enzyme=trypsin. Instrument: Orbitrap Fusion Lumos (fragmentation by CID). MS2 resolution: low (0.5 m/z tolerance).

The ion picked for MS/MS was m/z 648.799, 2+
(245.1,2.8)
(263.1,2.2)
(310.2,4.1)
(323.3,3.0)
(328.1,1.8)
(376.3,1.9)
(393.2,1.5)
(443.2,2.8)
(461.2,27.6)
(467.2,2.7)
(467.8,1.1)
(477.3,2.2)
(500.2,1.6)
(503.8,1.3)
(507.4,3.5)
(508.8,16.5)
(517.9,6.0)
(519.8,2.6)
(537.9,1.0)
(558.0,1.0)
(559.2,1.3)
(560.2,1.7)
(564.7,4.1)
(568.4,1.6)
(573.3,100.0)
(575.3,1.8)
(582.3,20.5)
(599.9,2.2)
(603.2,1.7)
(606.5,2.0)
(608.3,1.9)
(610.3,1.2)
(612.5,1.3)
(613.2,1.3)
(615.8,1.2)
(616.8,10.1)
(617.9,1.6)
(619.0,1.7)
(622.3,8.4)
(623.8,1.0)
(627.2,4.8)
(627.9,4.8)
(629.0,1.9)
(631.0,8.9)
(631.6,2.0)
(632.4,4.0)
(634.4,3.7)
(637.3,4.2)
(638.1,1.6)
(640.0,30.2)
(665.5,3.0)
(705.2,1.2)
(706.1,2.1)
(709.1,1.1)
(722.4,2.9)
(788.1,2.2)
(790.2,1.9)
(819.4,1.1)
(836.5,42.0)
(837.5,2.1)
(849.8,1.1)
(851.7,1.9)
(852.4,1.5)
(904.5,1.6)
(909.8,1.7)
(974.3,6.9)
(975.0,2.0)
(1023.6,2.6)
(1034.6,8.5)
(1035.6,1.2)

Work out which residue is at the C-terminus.
Aspartate [D].

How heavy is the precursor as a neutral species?
(m/z − 1.00728) × 2 = 1295.583 Da.

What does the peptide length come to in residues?
It contains 10 residues.

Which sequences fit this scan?
(+229.16)-YNTGGNPTED
Estimated probability: 0.99

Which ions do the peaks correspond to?
y2 +ED 263.1; y4 +PT 461.2; y6 +GN 632.4; b2 +(+229.16)-YN 507.4; b4 +TG 665.5; b5 +G 722.4; b6 +N 836.5; b8 +PT 1034.6; y2-H2O 245.1; y4-H2O 443.2; a4 637.3; precursor-H2O²⁺ 640.0; b6 iso1 837.5; b8 iso1 1035.6